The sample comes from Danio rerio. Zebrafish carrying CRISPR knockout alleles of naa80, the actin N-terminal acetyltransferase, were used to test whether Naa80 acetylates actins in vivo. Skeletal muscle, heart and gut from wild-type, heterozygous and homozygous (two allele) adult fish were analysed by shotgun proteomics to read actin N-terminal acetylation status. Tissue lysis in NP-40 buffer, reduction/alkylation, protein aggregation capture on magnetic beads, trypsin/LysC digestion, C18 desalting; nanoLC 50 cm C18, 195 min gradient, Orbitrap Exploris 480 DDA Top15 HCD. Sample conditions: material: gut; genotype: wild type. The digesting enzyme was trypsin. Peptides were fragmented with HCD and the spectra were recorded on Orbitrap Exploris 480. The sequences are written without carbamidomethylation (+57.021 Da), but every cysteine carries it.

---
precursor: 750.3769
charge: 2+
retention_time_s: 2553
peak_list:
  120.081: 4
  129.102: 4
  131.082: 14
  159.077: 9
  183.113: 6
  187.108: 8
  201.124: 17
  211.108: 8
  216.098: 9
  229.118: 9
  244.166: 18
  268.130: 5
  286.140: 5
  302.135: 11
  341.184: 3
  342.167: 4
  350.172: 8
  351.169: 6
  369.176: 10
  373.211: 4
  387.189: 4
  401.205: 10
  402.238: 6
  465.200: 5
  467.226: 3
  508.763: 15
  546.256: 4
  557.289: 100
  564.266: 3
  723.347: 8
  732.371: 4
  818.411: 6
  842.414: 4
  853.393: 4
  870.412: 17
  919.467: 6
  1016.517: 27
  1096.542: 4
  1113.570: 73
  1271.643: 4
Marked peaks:
244.17,y2 +PK
818.41,y7
919.47,y8 +T
1016.52,y9 +P
508.76,y9^2
1113.57,y10 +P
557.29,y10^2
1271.64,y12 +GT
229.12,b2 +EV
286.14,b3 +G
387.19,b4 +T
129.10,y1-H2O
401.21,y7-NH3^2
1096.54,y10-NH3
211.11,b2-H2O
268.13,b3-H2O
369.18,b4-H2O
201.12,a2
131.08,GT-CO internal
159.08,GT internal
467.23,PPTGN internal
120.08,imm F
Peptide: EVGTPPTGNQQFPK (confidence 0.99)
PTMs: none | Theoretical neutral mass: 1498.7416 Da | Precursor mass error: -1.6 ppm | Explained intensity: 76% | Backbone bonds with an ion: 7 of 13 | Protein: Clathrin heavy chain (cltca, A0A286YAZ4) | Protein's organism: Danio rerio | Order not fixed by the main ion series: E1-V2, G8-F12, P13-K14